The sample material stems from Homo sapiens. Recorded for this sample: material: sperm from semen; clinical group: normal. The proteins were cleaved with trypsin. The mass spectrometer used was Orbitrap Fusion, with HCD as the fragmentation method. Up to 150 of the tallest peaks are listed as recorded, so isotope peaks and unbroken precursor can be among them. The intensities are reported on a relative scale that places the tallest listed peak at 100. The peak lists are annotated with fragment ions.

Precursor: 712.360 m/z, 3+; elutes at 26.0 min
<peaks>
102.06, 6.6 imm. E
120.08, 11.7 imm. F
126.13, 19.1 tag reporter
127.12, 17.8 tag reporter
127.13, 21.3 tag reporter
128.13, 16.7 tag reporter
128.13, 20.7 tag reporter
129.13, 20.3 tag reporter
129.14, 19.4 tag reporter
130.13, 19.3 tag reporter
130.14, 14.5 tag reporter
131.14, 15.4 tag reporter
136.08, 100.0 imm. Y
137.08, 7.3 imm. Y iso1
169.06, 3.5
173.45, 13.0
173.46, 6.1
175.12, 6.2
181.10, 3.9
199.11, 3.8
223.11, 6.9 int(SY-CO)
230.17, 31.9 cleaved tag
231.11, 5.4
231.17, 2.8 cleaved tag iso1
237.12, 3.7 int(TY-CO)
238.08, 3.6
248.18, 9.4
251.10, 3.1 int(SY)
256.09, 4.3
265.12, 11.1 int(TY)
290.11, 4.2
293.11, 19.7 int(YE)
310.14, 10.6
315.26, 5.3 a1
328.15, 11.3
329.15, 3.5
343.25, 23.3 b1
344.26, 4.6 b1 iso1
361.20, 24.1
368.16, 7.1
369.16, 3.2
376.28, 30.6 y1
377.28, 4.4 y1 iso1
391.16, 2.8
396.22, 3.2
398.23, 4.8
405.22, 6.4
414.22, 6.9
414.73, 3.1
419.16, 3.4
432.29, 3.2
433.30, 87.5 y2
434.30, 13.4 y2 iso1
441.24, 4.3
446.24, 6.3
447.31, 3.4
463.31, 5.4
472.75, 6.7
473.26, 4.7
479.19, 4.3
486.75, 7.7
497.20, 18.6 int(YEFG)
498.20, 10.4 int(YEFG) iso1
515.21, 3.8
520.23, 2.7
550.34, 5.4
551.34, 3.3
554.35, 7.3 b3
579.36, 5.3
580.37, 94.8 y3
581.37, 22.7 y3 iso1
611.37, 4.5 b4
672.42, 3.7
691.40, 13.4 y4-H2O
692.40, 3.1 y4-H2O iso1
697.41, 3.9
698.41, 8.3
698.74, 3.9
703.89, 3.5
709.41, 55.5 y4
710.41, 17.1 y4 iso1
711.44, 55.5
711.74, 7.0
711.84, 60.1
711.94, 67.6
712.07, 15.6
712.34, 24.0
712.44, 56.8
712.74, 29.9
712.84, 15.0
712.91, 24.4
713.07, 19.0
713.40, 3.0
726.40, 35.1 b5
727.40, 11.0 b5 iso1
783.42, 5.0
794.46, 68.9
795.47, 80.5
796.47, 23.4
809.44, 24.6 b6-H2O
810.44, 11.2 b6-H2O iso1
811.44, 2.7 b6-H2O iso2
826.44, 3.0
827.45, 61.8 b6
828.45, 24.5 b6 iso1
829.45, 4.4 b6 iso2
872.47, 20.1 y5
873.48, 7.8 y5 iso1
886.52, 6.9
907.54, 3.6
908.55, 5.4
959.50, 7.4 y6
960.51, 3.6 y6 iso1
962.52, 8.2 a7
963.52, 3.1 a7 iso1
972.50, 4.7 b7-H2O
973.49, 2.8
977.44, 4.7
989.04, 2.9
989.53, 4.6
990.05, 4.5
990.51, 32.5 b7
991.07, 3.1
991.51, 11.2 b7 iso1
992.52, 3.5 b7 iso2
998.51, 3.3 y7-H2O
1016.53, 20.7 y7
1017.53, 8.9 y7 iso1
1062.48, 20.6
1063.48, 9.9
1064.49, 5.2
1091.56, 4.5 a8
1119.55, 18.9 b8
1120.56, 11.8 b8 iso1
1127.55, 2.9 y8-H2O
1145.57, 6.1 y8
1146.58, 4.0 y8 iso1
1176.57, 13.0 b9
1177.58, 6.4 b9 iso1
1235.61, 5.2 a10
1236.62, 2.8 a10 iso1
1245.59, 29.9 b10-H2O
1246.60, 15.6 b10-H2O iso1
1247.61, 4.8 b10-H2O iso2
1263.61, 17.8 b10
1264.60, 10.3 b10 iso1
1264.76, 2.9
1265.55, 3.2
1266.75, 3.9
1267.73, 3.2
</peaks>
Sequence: (+229.16)-LPNGDTYEGSYEFGK(+229.16) - 0.99
Modified residues: a TMT 6/10/11-plex tag on the N-terminus and a TMT 6/10/11-plex tag on K15
Chemical formula: C91[13C]8H145N19[15N]2O31
Calculated mass: 2134.0624 Da
Intensity explained: 59%
Protein match: Radial spoke head 1 homolog (RSPH1, Q8WYR4)
Position in protein: 38-52
Order not fixed by the main ion series: P2-N3